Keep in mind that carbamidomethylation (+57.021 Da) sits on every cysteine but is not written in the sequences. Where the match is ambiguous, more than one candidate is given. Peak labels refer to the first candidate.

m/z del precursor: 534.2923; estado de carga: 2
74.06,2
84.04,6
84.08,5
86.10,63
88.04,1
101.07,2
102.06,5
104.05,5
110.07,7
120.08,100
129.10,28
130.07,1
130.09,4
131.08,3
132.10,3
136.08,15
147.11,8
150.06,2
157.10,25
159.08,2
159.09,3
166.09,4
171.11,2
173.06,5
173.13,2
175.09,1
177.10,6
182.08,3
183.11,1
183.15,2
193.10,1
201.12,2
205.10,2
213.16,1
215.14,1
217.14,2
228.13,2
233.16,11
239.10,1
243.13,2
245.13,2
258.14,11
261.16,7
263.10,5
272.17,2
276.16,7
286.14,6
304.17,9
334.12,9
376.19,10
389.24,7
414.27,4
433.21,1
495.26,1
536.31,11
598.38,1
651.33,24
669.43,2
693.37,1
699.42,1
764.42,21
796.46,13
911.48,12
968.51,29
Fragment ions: 147.11: y1 +K, 276.16: y2 +E, 389.24: y3 +L, 536.31: y4 +F, 651.33: y5 +D, 764.42: y6 +L, 911.48: y7 +F, 968.51: y8 +G, 157.10: b2 +VG, 304.17: b3 +F, 130.09: y1-NH3, 258.14: y2-H2O, 129.10: a2, 177.10: int(GF-CO), 205.10: int(GF), 215.14: int(LE-CO), 233.16: int(FL-CO), 243.13: int(LE), 261.16: int(FL), 263.10: int(DF), 376.19: int(FLD), 433.21: int(GFLD), 84.04: imm E-H2O, 84.08: imm K-NH3, 86.10: imm L/I, 88.04: imm D, 102.06: imm E, 120.08: imm F
Possible sequences:
1. VGFLDFLEK [0.99]
Modified residues: none; Formula: C52H78N10O14; Monoisotopic mass: 1066.5699 Da; Error: +0.1 ppm; Intensity explained: 78%; Cleavages seen: 8 of 8; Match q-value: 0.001; Source protein: ethanolamine-phosphate cytidylyltransferase (NEMVEDRAFT_v1g175500, A7SY83); Position in protein: 218-226; Protein's organism: Nematostella vectensis; Cleavage: one end was not made by the enzyme; Residues whose order the peaks leave open: none

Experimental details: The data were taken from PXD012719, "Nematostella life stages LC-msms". Taxonomy: Nematostella vectensis. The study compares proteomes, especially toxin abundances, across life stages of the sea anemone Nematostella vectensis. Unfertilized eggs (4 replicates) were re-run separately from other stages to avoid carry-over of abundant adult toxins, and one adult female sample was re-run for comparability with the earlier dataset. Digested with trypsin. The mass spectrometer used for acquisition was Q Exactive. Where isotope peaks gave a fragment's charge, it was converted to its singly charged m/z.